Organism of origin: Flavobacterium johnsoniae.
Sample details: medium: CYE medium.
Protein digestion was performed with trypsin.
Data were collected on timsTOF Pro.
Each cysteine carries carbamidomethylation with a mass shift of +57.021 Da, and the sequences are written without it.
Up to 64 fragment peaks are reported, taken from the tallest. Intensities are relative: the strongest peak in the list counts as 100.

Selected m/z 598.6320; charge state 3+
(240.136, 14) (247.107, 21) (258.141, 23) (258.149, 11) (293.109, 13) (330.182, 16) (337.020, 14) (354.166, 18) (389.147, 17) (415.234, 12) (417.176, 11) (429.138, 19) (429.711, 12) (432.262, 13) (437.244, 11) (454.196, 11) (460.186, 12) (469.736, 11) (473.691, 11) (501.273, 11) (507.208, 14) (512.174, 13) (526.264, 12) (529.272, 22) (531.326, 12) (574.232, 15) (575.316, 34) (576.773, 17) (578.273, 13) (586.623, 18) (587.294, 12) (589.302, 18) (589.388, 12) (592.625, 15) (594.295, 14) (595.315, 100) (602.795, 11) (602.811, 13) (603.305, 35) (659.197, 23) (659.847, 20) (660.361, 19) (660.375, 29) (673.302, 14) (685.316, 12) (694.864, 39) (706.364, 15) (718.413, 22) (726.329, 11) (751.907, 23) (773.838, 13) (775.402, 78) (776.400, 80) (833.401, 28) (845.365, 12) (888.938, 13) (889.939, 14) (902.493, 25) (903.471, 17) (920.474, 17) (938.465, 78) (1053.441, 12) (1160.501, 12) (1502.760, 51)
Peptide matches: {"QYNALFHSDTVQSVGK": "probable, 90%"}
Monoisotopic mass: 1792.8744 Da
Precursor neutral mass: 1792.874 Da
Stretches of unproven order: A4-L5, S8-D9, T10-K16
Peak assignments: y7 (718.413) | y9 (920.474) | y10(2+) (529.272) | y11(2+) (602.795) | y13(2+) (694.864) | y14 (1502.760) | y15(2+) (833.401) | y5-NH3 (501.273) | y11-NH3(2+) (594.295) | b3-NH3 (389.147) | b4-NH3 (460.186) | b10-NH3 (1160.501) | precursor-H2O(3+) (592.625)